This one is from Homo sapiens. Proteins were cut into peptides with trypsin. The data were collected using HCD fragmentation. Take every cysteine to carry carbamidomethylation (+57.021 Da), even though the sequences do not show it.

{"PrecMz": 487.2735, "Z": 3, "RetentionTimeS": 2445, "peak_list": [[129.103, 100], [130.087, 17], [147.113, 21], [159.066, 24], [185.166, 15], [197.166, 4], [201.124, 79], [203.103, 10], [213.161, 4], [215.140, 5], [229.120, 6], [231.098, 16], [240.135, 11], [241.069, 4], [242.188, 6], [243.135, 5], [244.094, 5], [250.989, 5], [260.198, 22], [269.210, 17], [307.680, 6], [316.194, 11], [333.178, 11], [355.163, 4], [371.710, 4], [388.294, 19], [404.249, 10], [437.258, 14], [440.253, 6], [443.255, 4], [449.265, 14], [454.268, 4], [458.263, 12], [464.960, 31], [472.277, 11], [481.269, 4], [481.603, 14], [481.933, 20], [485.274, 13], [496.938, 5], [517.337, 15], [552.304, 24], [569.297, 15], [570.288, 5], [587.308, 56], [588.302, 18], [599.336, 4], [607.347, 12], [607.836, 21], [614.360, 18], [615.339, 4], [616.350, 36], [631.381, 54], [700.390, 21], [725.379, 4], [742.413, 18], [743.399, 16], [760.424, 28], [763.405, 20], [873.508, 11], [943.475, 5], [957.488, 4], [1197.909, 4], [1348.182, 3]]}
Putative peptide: DLKTELENEKLK [confident, 99%]
Mods: none
Molecular formula: C63H110N16O23
Theoretical neutral mass: 1458.7930 Da
Error: +3.9 ppm
Share of listed intensity explained: 75%
Cleavages seen: 10 of 11
Species: Homo sapiens
Precursor neutral mass: 1458.799 Da
Residues the ladder does not order: D1-L2
Peak labels: 147.113 is y1, 260.198 is y2, 388.294 is y3, 517.337 is y4, 631.381 is y5, 316.194 is y5^2+, 760.424 is y6, 873.508 is y7, 437.258 is y7^2+, 552.304 is y9^2+, 616.350 is y10^2+, 229.120 is b2, 458.263 is b4, 587.308 is b5, 700.390 is b6, 943.475 is b8, 129.103 is y1-H2O, 130.087 is y1-NH3, 242.188 is y2-H2O, 614.360 is y5-NH3, 307.680 is y5-NH3^2+, 742.413 is y6-H2O, 743.399 is y6-NH3, 371.710 is y6-H2O^2+, 607.347 is y10-H2O^2+, 607.836 is y10-NH3^2+, 440.253 is b4-H2O, 569.297 is b5-H2O, 201.124 is a2, 481.269 is parent-H2O^3+, 481.603 is parent-NH3^3+, 203.103 is internal-TE-CO, 215.140 is internal-EL-CO, 231.098 is internal-TE, 243.135 is internal-EL, 244.094 is internal-EN, 472.277 is internal-LKTE, 485.274 is internal-NEKL